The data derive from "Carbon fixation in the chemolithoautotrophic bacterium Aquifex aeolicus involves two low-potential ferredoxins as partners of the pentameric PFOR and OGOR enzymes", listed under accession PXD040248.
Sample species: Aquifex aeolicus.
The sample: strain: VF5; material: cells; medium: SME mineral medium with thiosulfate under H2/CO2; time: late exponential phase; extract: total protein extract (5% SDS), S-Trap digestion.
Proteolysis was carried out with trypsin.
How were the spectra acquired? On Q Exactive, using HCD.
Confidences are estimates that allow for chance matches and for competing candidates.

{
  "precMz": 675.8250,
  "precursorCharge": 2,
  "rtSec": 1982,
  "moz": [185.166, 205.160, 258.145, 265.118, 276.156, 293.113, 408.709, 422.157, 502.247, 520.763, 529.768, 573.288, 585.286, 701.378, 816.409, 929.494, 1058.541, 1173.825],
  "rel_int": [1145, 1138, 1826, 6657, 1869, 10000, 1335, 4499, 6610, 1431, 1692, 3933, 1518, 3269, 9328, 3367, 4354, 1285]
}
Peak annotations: y2 276.16; y4 502.25; y5 573.29; y6 701.38; y7 816.41; y7++ 408.71; y8 929.49; y9 1058.54; y9++ 529.77; b2 293.11; b3 422.16; y2-H2O 258.15; y9-H2O++ 520.76; y10-H2O++ 585.29; a2 265.12
Suggested sequence: YEEIDKAPEEK (high, 99%)
Chemical formula: C59H91N13O23; Precursor mass error: +0.3 ppm; Share of listed intensity explained: 95%; From protein: Elongation factor Tu (tufA, O66429); Residues: 51-61; Measured neutral mass: 1349.635 Da